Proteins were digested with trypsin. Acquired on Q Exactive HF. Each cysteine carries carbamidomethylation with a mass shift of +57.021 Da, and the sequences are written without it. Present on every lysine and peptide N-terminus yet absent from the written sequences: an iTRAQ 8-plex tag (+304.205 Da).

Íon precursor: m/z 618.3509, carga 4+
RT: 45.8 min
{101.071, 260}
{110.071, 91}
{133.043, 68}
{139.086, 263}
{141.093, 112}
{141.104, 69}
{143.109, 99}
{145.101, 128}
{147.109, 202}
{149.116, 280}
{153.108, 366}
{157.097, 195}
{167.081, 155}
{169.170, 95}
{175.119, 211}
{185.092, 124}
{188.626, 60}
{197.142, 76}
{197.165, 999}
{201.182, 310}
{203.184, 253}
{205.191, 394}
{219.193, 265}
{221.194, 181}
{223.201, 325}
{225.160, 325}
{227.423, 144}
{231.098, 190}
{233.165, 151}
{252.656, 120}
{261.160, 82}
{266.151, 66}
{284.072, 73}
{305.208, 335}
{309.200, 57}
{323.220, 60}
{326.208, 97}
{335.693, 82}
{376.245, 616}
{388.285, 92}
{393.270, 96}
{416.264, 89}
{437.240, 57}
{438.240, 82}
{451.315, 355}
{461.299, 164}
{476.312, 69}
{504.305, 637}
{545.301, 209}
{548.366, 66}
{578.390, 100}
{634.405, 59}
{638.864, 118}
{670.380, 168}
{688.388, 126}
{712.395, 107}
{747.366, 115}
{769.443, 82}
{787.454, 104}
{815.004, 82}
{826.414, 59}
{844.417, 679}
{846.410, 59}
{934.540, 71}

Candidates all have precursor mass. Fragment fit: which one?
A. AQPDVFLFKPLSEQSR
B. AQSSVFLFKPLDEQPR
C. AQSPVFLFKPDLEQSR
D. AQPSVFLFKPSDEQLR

Choice D, AQPSVFLFKPSDEQLR.

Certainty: firm
Identified fragments: imm(Q) = 101.071 | y1 = 175.119 | b1 = 376.245 | y3 = 416.264 | a2 = 476.312 | b2 = 504.305 | y4 = 545.301 | y8^2 = 638.864 | b4-H2O = 670.380 | b4 = 688.388 | y9^2 = 712.395 | y6 = 747.366 | b5-H2O = 769.443 | b5 = 787.454 | y7-H2O = 826.414 | y7 = 844.417 | b6 = 934.540